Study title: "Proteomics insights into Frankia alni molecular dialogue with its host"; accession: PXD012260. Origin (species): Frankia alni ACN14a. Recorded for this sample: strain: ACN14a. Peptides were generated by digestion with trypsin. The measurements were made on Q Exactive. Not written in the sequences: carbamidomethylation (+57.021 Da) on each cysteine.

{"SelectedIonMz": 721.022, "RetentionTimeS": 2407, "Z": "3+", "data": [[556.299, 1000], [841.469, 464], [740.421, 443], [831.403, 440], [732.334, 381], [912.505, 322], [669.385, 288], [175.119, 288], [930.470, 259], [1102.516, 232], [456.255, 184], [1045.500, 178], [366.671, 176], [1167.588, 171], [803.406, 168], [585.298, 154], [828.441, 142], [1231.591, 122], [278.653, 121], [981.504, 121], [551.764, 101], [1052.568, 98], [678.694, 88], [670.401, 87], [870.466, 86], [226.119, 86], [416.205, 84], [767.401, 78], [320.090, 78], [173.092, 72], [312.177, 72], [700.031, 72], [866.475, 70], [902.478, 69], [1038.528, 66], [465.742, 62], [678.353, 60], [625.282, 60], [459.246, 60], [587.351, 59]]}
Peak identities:
175.119: y1
312.177: y2
459.246: y3
556.299: y4
278.653: y4^2+
669.385: y5
740.421: y6
841.469: y7
912.505: y8
1231.591: y11
456.255: b4
585.298: b5
732.334: b6
366.671: b6^2+
831.403: b7
416.205: b7^2+
930.470: b8
465.742: b8^2+
1045.500: b9
1102.516: b10
551.764: b10^2+
625.282: b11^2+
1052.568: y10-CH4SO
1167.588: y11-CH4SO
767.401: b7-CH4SO
866.475: b8-CH4SO
981.504: b9-CH4SO
1038.528: b10-CH4SO
803.406: a7
902.478: a8
173.092: AT internal
320.090: DGM[+15.9949] internal
Possible identities:
1. RALDEM[+15.9949]VVDGM[+15.9949]ATALPFHR | secure
Monoisotopic mass: 2160.0456 Da; Explained intensity: 90%; From protein: biotin carboxylase (accC, Q0RRE8); Position in protein: 402-420; Taxon: Frankia alni; Observed mass: 2160.044 Da; Order taken from the database: R1-D4